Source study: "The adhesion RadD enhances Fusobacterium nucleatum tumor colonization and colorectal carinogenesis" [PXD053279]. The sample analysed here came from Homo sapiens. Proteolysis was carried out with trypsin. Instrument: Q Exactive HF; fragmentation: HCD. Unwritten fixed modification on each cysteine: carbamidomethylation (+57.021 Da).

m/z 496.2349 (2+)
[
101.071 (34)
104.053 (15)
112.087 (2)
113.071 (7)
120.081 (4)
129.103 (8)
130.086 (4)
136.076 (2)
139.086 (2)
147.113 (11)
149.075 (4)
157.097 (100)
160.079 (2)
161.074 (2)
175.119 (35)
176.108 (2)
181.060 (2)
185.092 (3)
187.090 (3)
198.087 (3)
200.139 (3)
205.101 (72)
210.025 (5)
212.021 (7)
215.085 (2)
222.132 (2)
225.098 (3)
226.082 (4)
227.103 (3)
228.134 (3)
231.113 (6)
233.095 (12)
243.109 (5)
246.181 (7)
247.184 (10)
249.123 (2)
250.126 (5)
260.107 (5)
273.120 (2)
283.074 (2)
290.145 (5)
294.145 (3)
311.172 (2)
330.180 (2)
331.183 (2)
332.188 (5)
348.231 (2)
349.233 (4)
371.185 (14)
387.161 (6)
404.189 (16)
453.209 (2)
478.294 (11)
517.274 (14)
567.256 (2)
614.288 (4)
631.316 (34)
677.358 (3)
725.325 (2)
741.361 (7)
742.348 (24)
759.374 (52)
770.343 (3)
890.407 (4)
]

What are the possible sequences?
TMQNLNDR
Estimated probability: 99%

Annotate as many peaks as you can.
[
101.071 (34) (imm(Q))
104.053 (15) (imm(M))
112.087 (2) (imm(R-NH3))
113.071 (7) (none)
120.081 (4) (none)
129.103 (8) (none)
130.086 (4) (none)
136.076 (2) (none)
139.086 (2) (none)
147.113 (11) (none)
149.075 (4) (none)
157.097 (100) (none)
160.079 (2) (none)
161.074 (2) (none)
175.119 (35) (y1)
176.108 (2) (none)
181.060 (2) (none)
185.092 (3) (none)
187.090 (3) (none)
198.087 (3) (none)
200.139 (3) (internal NL-CO)
205.101 (72) (a2)
210.025 (5) (none)
212.021 (7) (none)
215.085 (2) (b2-H2O)
222.132 (2) (none)
225.098 (3) (none)
226.082 (4) (none)
227.103 (3) (none)
228.134 (3) (internal NL)
231.113 (6) (none)
233.095 (12) (b2)
243.109 (5) (internal QN)
246.181 (7) (none)
247.184 (10) (none)
249.123 (2) (none)
250.126 (5) (none)
260.107 (5) (internal MQ)
273.120 (2) (y2-NH3)
283.074 (2) (none)
290.145 (5) (y2)
294.145 (3) (none)
311.172 (2) (none)
330.180 (2) (none)
331.183 (2) (none)
332.188 (5) (none)
348.231 (2) (none)
349.233 (4) (none)
371.185 (14) (y6-H2O++)
387.161 (6) (y3-NH3)
404.189 (16) (y3)
453.209 (2) (none)
478.294 (11) (none)
517.274 (14) (y4)
567.256 (2) (none)
614.288 (4) (y5-NH3)
631.316 (34) (y5)
677.358 (3) (none)
725.325 (2) (none)
741.361 (7) (y6-H2O)
742.348 (24) (y6-NH3)
759.374 (52) (y6)
770.343 (3) (none)
890.407 (4) (y7)
]

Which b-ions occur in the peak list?
b2.